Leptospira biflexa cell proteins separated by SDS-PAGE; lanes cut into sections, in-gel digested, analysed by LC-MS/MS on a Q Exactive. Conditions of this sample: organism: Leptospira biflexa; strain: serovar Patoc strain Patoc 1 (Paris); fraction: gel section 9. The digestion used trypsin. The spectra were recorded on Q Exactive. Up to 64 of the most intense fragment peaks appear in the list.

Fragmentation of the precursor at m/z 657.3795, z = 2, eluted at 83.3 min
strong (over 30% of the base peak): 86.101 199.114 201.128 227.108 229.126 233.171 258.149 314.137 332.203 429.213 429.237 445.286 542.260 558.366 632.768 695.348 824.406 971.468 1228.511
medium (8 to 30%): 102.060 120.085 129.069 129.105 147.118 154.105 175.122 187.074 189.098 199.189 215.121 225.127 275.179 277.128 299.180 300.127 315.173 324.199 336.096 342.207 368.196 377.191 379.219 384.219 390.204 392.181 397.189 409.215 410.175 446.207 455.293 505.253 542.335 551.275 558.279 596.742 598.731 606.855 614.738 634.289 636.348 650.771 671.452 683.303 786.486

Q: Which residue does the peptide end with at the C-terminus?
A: Lysine, written K.

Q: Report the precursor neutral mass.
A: The expression (m/z − 1.00728) × 2 evaluates to 1312.744 Da.

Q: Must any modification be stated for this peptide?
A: Nope.

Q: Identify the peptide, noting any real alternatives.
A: TPESLDLILGQK - almost certain, 99%

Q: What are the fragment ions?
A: L/I immonium = 86.101, E immonium = 102.060, y1-H2O = 129.105, y1 = 147.118, b2 = 199.114, y2-NH3 = 258.149, y2 = 275.179, int LGQ = 299.180, int PES = 314.137, y3-NH3 = 315.173, y3 = 332.203, int LDL = 342.207, b4-H2O = 397.189, int SLDL = 429.237, y4 = 445.286, int LDLI = 455.293, int PESLD = 542.260, y5 = 558.366, y11 2+ = 606.855, y6 = 671.452, y7 = 786.486

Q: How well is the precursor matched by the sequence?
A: By calculation the m/z is 657.3692, which means an error of +15.7 ppm.

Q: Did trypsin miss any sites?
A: Missed cleavages: none.